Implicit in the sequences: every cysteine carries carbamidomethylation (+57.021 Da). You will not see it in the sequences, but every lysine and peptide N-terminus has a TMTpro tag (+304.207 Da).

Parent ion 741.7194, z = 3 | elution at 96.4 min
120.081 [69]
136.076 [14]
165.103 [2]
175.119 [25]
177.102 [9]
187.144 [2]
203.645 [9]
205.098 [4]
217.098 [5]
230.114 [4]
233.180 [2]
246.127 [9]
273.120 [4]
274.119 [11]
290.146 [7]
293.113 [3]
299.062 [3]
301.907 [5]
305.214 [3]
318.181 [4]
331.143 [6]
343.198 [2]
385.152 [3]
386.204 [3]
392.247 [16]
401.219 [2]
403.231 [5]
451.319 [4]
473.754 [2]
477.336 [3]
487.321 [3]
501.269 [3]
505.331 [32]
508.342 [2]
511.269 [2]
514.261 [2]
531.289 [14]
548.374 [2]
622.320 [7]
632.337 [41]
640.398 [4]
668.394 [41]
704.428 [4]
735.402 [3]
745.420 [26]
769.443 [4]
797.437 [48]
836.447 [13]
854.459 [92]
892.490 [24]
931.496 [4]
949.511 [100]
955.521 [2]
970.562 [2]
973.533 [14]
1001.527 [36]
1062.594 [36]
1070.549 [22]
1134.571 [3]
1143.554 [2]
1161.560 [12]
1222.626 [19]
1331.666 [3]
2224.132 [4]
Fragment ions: {"175.119": "y1", "290.146": "y2", "403.231": "y3", "531.289": "y4", "632.337": "y5", "745.420": "y6", "892.490": "y7", "949.511": "y8", "1062.594": "y9", "1222.626": "y10", "392.247": "b1", "505.331": "b2", "668.394": "b3", "797.437": "b4", "854.459": "b5", "1001.527": "b6", "1161.560": "b7", "1331.666": "b9", "273.120": "y2-NH3", "386.204": "y3-NH3", "514.261": "y4-NH3", "931.496": "y8-H2O", "487.321": "b2-H2O", "836.447": "b5-H2O", "1143.554": "b7-H2O", "477.336": "a2", "640.398": "a3", "769.443": "a4", "973.533": "a6", "177.102": "int GF-CO", "205.098": "int GF", "230.114": "int TQ", "293.113": "int YE", "318.181": "int LGF", "331.143": "int CLG", "343.198": "int LTQ", "120.081": "immonium F", "136.076": "immonium Y", "305.214": "intact tag"}
Sequence: SLYEGFCLGFLTQLDR (prob. 99%)
Modifications: only the fixed ones
Elemental formula: C95[13C]7H156N22[15N]2O29S
Error: -0.1 ppm
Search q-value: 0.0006
Precursor neutral mass: 2222.136 Da

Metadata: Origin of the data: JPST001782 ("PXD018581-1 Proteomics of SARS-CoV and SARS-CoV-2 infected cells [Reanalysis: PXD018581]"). Recorded for this sample: organism: Homo sapiens; strain: H1299; material: cells. Protease used: trypsin. Spectrometer: Q Exactive HF-X.